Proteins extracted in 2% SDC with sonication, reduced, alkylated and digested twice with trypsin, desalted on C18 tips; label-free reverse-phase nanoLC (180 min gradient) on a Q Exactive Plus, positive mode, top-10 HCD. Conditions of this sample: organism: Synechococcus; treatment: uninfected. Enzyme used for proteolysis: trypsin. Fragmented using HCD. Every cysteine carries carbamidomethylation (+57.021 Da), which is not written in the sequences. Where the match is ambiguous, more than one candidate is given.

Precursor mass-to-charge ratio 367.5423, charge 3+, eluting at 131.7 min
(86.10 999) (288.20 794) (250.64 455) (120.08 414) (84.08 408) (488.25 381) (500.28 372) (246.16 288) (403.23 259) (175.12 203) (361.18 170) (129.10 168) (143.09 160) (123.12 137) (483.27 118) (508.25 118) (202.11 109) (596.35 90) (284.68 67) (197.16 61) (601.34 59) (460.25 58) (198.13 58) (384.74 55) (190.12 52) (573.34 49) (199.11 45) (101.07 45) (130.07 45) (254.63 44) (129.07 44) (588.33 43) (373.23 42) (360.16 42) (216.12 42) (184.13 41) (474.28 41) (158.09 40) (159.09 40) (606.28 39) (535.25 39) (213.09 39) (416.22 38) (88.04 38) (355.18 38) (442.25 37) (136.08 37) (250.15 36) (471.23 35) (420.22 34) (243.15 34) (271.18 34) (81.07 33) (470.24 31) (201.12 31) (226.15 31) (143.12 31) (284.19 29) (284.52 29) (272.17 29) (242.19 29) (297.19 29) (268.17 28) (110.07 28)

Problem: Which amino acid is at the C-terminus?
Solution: That is arginine (R).

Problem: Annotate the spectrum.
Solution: 86.10 = immonium L/I | 288.20 = y2+ | 250.64 = y4++ | 84.08 = immonium K-NH3 | 488.25 = b4+ | 500.28 = y4+ | 403.23 = y3+ | 175.12 = y1+ | 601.34 = b5+ | 573.34 = a5+ | 373.23 = b3+ | 360.16 = internal-IMD | 158.09 = y1-NH3+ | 213.09 = internal-PD | 88.04 = immonium D | 471.23 = b4-NH3+ | 271.18 = y2-NH3+ | 470.24 = b4-H2O+ | 242.19 = b2+

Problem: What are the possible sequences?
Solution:
#1 KIMDLPDLR	0.99
Likely interfering peptide: KPAWLFDAR, 3+, precursor 368.54. Ions: 226.15 = b2+ | 246.16 = y2+ | 297.19 = b3+ | 361.18 = y3+ | 483.27 = b4+ | 508.25 = y4+ | 596.35 = b5+